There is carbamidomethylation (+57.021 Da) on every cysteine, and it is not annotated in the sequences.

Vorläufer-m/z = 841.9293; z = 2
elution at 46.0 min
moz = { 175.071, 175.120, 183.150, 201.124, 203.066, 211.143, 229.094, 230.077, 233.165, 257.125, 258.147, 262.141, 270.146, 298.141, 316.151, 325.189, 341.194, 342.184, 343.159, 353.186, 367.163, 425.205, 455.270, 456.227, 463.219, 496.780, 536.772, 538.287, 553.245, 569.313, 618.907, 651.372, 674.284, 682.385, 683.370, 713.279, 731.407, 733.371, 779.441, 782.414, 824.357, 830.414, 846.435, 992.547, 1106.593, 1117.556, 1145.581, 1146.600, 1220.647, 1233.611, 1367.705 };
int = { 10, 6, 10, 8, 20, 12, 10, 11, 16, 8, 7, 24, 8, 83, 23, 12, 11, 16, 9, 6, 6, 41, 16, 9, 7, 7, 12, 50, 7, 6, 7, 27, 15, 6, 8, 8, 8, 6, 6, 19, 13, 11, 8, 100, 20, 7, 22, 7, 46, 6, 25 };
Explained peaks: 262.14 y2 | 425.21 y3 | 538.29 y4 | 651.37 y5 | 782.41 y6 | 992.55 y8 | 496.78 y8++ | 1106.59 y9 | 1220.65 y10 | 1367.71 y11 | 203.07 b2 | 316.15 b3 | 463.22 b4 | 1145.58 b10 | 298.14 b3-H2O | 674.28 b6-NH3 | 175.07 a2 | 183.15 internal-PL-CO | 201.12 internal-SL | 211.14 internal-PL | 229.09 internal-NN | 325.19 internal-NPL | 342.18 internal-PLM | 455.27 internal-PLMI | 456.23 internal-NPLM
Sequence: DSLFNNPLMILYDK 0.99
Mods: none
Elemental formula: C77H119N17O23S
Theoretical neutral mass: 1681.8385 Da
Mass error: +3.3 ppm
Bonds covered: 10 of 13
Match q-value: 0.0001
Precursor neutral mass: 1681.844 Da
Order taken from the database: D1-S2, P7-L8, D13-K14

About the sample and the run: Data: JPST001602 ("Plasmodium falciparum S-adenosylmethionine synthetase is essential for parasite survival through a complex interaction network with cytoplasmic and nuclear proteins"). The protease here was trypsin. Fragmentation = HCD.